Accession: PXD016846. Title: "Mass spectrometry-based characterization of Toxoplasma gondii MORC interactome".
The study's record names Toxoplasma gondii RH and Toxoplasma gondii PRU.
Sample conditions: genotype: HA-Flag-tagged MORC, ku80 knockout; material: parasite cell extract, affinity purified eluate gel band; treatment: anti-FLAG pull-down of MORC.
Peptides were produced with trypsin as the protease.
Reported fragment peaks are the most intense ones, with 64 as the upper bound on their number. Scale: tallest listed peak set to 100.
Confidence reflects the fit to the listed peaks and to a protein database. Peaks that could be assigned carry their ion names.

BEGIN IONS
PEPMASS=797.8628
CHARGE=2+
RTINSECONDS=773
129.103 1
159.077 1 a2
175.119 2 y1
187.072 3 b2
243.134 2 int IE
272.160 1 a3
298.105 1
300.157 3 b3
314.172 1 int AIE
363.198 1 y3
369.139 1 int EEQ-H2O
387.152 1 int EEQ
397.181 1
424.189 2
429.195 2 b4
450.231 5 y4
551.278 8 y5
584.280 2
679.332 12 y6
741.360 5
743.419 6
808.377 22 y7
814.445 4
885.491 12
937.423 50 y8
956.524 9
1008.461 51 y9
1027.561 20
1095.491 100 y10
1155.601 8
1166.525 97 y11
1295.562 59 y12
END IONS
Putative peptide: DAIEASAEEQTSTSR
Chance of being right: 99%
Modifications: none; Mass error: -0.5 ppm; Share of listed intensity explained: 86%; Cleavages seen: 12 of 14; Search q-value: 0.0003; Source protein: Pescadillo homolog (BN1205_091780, B6KF87); Organism: Toxoplasma gondii; Measured neutral mass: 1593.711 Da; Residues whose order the peaks leave open: D1-A2, T13-S14